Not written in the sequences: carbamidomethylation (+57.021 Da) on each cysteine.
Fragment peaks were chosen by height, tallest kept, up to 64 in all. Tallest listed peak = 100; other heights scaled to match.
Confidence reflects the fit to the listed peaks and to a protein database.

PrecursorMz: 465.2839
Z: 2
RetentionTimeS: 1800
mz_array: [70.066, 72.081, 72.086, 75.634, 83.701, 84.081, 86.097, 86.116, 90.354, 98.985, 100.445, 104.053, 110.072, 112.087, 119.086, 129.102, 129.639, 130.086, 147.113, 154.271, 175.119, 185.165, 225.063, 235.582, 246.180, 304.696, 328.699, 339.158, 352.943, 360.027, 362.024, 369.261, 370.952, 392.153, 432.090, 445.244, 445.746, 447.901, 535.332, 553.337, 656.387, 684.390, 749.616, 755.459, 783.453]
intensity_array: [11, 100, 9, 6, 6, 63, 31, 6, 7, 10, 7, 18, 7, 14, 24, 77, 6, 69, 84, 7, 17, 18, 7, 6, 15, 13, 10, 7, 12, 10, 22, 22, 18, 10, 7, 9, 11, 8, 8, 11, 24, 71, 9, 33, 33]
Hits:
1) VIRPSMVK, probability 95%
Modifications: none
Chemical formula: C41H76N12O10S
Monoisotopic mass: 928.5528 Da
Bonds covered: 4 of 7
Protein match: Protein GrpE (grpE, A0ABM5LZ98)
Residues: 177-184
Organism: Bacillus atrophaeus
Assignments: 72.081: imm. V | 147.113: y1 | 129.102: y1-H2O | 684.390: b6 | 130.086: y1-NH3 | 84.081: imm. K-NH3 | 755.459: a7 | 783.453: b7 | 86.097: imm. L/I | 656.387: a6 | 369.261: b3 | 104.053: imm. M | 185.165: a2 | 246.180: y2 | 112.087: imm. R-NH3 | 70.066: imm. P | 553.337: b5 | 535.332: b5-H2O

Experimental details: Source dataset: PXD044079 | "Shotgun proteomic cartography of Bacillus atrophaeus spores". The sample comes from Bacillus atrophaeus ATCC 9372. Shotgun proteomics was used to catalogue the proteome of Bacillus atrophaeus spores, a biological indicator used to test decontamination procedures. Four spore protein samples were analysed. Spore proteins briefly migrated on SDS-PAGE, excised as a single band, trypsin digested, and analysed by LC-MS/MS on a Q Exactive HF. Sample details: strain: ATCC 9372; material: spores; extract: SDS-PAGE single band, trypsin digest. The protease used was trypsin. MS used: Q Exactive HF.